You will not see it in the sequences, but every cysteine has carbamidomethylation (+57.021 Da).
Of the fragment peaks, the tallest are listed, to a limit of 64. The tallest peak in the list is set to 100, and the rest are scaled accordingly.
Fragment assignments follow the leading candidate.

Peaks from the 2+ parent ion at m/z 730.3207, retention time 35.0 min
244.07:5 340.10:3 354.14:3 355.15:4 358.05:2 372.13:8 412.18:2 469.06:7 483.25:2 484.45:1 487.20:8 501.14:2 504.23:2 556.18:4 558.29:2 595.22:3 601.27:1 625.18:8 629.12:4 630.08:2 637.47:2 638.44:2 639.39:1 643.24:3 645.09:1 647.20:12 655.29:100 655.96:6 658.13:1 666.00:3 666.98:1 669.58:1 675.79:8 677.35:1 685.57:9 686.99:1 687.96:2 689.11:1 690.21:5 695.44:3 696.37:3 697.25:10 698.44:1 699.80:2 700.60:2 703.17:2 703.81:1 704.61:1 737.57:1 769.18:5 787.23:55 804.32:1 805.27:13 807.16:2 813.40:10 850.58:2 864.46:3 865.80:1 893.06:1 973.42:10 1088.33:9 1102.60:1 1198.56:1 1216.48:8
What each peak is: 244.07 [y2], 372.13 [y3], 558.29 [y5], 655.29 [y6], 813.40 [y8], 973.42 [y9], 595.22 [y11++], 487.20 [b4], 647.20 [b5], 805.27 [b7], 1088.33 [b10], 1216.48 [b11], 354.14 [y3-H2O], 355.15 [y3-NH3], 340.10 [b3-H2O], 469.06 [b4-H2O], 629.12 [b5-H2O], 787.23 [b7-H2O], 630.08 [b5-H2O isotope]
Peptide call: [+27.9949]-LESECSAPGEQPK (fairly high)
PTMs: formylation on the N-terminus
Formula: C59H94N16O25S
Monoisotopic mass: 1458.6297 Da
Matched intensity: 69%
Bond coverage: 7 of 12
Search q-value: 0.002
Measured neutral mass: 1458.627 Da
Residues the ladder does not order: L1-E2, S3-E4, S6-A7, G9-E10, P12-K13

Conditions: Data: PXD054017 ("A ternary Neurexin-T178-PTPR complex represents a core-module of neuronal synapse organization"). The study's record names Mus musculus and Rattus norvegicus. Sample details: material: brain membrane fraction; treatment: affinity purification with anti-TAFA2; method: Orbitrap Elite, CID top10. The sample was digested using trypsin. The data were collected using CID fragmentation. Fragment masses are of low resolution, good to about 0.5 m/z.